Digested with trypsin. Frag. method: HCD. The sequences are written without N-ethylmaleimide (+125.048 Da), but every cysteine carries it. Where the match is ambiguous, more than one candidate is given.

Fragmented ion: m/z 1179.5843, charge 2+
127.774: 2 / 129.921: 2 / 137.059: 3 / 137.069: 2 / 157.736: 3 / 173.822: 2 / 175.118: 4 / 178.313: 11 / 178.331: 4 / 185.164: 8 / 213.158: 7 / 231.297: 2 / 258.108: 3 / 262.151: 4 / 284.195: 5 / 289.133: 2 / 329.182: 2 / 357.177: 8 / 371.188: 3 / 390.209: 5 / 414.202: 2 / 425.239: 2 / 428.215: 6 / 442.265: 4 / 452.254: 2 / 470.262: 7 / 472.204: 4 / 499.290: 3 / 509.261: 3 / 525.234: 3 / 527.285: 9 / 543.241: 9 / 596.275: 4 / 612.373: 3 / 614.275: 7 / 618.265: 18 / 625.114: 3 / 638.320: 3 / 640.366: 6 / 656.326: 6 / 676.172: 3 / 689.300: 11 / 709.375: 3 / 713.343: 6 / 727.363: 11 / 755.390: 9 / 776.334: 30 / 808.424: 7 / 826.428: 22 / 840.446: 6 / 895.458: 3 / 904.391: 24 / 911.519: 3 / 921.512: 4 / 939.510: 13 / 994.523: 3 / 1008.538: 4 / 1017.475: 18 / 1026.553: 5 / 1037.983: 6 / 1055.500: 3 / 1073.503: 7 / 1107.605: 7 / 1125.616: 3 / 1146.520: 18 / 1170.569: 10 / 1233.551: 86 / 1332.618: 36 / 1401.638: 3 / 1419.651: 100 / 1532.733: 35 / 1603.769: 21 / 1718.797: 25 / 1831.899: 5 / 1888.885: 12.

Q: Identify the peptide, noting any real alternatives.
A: VIAGEGLDALSVSELQSACQSR - very high

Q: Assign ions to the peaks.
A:
* 175.118 = y1
* 185.164 = a2
* 213.158 = b2
* 258.108 = internal AGE
* 262.151 = y2
* 284.195 = b3
* 329.182 = internal LQS
* 357.177 = internal GEGL
* 390.209 = y3
* 442.265 = a5
* 452.254 = b5-H2O
* 470.262 = b5
* 527.285 = b6
* 612.373 = a7
* 618.265 = y4
* 640.366 = b7
* 689.300 = y5
* 755.390 = b8
* 776.334 = y6
* 808.424 = b9-H2O
* 826.428 = b9
* 904.391 = y7
* 911.519 = a10
* 921.512 = b10-H2O
* 939.510 = b10
* 1008.538 = b11-H2O
* 1017.475 = y8
* 1026.553 = b11
* 1037.983 = y19²⁺
* 1073.503 = y20²⁺
* 1107.605 = b12-H2O
* 1125.616 = b12
* 1146.520 = y9
* 1170.569 = parent-H2O²⁺
* 1233.551 = y10
* 1332.618 = y11
* 1401.638 = y12-H2O
* 1419.651 = y12
* 1532.733 = y13
* 1603.769 = y14
* 1718.797 = y15
* 1831.899 = y16
* 1888.885 = y17